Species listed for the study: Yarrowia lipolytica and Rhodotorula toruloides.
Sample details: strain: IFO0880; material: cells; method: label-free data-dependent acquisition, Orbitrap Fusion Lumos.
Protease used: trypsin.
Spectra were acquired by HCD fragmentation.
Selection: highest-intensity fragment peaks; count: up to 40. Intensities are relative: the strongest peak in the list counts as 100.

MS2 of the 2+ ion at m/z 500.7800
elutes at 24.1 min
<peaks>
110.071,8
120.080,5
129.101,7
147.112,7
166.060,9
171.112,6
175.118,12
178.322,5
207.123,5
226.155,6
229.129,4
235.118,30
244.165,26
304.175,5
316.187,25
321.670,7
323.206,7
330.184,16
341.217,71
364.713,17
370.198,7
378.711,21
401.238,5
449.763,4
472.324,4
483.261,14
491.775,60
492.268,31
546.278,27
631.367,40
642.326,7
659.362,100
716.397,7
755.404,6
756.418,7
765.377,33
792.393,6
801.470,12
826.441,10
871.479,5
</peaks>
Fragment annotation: precursor-H2O++ at 491.78, precursor-NH3++ at 492.27, y1+ at 175.12, b7+ at 826.44, b5++ at 321.67, b5+ at 642.33, y6+ at 716.40, b6+ at 755.40, y2-NH3+ at 229.13, y4+ at 472.32
ID: QRDELLAR
ID confidence: 0.98
Alternative assignments: none
Theoretical neutral mass: 999.5461 Da | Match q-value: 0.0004 | Measured neutral mass: 999.545 Da